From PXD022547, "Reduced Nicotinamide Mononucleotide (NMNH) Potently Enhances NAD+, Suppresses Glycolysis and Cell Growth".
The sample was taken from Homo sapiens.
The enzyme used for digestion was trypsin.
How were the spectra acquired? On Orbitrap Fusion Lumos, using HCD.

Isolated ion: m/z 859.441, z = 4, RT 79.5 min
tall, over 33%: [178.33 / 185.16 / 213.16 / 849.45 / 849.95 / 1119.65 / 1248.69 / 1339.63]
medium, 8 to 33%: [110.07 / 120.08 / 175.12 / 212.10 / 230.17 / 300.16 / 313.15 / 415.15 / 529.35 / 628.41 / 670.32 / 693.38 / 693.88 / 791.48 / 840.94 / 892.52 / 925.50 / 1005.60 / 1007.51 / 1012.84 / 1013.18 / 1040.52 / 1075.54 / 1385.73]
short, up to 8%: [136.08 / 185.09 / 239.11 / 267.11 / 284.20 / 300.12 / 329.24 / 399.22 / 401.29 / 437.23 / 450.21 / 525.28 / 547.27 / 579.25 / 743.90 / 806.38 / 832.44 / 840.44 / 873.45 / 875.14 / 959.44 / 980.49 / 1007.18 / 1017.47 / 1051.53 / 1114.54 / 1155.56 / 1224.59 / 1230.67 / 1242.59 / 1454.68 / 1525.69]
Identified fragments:
- 185.16: a2
- 849.95: y14²⁺ isotope
- 213.16: b2
- 849.45: y14²⁺
- 1119.65: y9
- 1248.69: y10
- 892.52: y7
- 1013.18: y24³⁺ isotope
- 230.17: whole tag
- 791.48: y6
- 1005.60: y8
- 110.07: Imm-H
- 840.94: y14-NH3²⁺
- 175.12: y1
- 300.16: int. LAD
- 693.88: y11²⁺ isotope
- 693.38: y11²⁺
- 1385.73: y11
- 628.41: y5
- 1012.84: y24³⁺
- 313.15: int. PNT
- 120.08: Imm-F
- 529.35: y4
- 415.15: int. DPSD
- 212.10: int. PN
- 579.25: int. PNTHE
- 284.20: b3
- 300.12: int. DPS
- 873.45: int. PSDDTK(tmt)
- 980.49: y16²⁺
- 239.11: int. TH
- 399.22: b4
- 185.09: int. PS
- 450.21: int. PNTH
- 840.44: y14-H2O²⁺
- 1230.67: y10-H2O
- 136.08: Imm-Y
- 743.90: y12²⁺
- 401.29: y3
- 267.11: int. HE
Putative peptide: VLADPSDDTK(tmt)GFFDPNTHENLTYVQLLR
Reliability: very high
Other candidates: -
PTMs: a TMT 6/10/11-plex tag on K10; Monoisotopic mass: 3433.7357 Da; Share of listed intensity explained: 76%; Backbone bonds with an ion: 16 of 27; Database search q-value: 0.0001; Taxon: Homo sapiens